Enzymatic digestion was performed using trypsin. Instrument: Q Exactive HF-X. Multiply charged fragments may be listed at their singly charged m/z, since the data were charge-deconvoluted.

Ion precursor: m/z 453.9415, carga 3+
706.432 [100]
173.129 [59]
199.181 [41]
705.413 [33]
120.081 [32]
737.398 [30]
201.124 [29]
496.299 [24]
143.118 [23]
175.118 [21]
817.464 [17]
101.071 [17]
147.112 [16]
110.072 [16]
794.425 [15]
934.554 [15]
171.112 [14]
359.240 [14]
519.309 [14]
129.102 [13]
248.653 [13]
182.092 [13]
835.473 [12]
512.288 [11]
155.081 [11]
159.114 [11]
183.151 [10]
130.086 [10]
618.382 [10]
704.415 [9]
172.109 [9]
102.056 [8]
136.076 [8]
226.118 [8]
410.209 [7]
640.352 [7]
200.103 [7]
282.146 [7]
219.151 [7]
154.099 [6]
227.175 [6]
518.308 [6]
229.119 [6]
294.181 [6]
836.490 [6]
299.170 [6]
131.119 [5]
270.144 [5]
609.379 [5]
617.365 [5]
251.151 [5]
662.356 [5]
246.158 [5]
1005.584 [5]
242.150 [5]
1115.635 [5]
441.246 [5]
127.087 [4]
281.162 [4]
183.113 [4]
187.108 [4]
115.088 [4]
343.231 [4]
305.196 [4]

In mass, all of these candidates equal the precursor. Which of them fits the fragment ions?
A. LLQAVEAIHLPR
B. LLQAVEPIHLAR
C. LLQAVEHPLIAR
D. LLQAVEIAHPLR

The answer is B. Tally of matched b and y ions: 6 for A, 12 for B, 8 for C and 6 for D.

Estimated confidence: 99%
Fragment ions: {"706.432": "y6", "199.181": "a2", "496.299": "y4", "175.118": "y1", "817.464": "y7-H2O", "101.071": "imm Q", "110.072": "imm H", "934.554": "y8", "359.240": "y3", "248.653": "y4(2+)", "835.473": "y7", "102.056": "imm E", "227.175": "b2", "299.170": "QAV internal", "609.379": "y5", "246.158": "y2", "1005.584": "y9", "1115.635": "y10-H2O", "305.196": "y5(2+)"}